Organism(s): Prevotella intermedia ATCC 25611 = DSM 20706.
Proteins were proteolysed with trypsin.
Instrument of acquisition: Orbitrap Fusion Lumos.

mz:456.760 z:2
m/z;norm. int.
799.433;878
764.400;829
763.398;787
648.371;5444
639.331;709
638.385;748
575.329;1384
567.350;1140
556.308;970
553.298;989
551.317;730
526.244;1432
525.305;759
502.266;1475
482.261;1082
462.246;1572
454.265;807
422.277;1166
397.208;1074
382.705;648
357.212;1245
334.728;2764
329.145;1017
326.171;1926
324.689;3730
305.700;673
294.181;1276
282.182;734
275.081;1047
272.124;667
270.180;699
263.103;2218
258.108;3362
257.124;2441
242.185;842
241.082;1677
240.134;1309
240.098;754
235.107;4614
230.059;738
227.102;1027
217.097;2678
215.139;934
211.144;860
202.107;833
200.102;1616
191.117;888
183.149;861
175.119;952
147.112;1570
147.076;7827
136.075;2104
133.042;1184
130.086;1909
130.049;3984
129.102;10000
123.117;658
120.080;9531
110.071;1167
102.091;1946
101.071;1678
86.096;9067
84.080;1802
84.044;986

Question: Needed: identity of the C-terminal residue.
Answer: Glutamine (Q)

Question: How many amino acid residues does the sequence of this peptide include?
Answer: Residues: 8.

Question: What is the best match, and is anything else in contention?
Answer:
1. IKDPIAQQ: 0.99

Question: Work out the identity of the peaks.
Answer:
y1	147.076
y5	556.308
y7	799.433
b2	242.185
b3	357.212
b4	454.265
b5	567.350
b6	638.385
y1-NH3	130.049
y2-H2O	257.124
y2-NH3	258.108
y3-NH3	329.145
int. PIA	282.182
int. DPI	326.171
int. DPIA	397.208
imm. Q-NH3	84.044
imm. K-NH3	84.080
imm. L/I	86.096
imm. Q	101.071

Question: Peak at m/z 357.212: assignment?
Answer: You are looking at b3 at m/z 357.212, which corresponds to the first 3 residues (IKD), charge 1+.

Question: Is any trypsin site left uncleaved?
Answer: 1 missed: after K2.